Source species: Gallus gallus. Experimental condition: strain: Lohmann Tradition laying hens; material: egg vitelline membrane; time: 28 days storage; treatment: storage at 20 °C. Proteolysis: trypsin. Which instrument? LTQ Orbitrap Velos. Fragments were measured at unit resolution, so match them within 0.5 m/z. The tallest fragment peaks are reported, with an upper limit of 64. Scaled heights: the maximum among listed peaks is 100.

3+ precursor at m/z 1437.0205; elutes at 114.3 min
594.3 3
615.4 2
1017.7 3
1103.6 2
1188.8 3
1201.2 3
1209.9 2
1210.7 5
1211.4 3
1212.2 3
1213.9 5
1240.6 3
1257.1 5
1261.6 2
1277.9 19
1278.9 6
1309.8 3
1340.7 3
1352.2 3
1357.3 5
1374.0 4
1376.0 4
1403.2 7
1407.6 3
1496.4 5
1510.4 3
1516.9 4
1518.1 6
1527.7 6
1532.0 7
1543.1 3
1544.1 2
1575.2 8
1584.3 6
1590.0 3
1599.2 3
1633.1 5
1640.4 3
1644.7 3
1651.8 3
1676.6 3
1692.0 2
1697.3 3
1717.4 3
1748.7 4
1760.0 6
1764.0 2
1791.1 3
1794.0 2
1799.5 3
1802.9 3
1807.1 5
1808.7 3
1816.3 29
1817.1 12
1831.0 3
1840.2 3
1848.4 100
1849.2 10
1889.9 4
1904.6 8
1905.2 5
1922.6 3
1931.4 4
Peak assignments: y34++ = 1848.4; y11 = 1277.9; y29-H2O++ = 1575.2; y35++ = 1904.6; b16 = 1760.0; y11 isotope = 1278.9; y29++ = 1584.3; y15 = 1692.0
Sequence: NLC[+57.0215]NIPC[+57.0215]SALLSSDITASVNC[+57.0215]AKKIVSDGNGM[+15.9949]NAWVAWR (0.90)
Molecular formula: C182H294N54O59S4 | Monoisotopic mass: 4308.0548 Da | Mass error: -3.5 ppm | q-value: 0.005 | Source protein: Lysozyme C (LYZ, P00698) | Protein positions: 92-130 | Taxon: Gallus gallus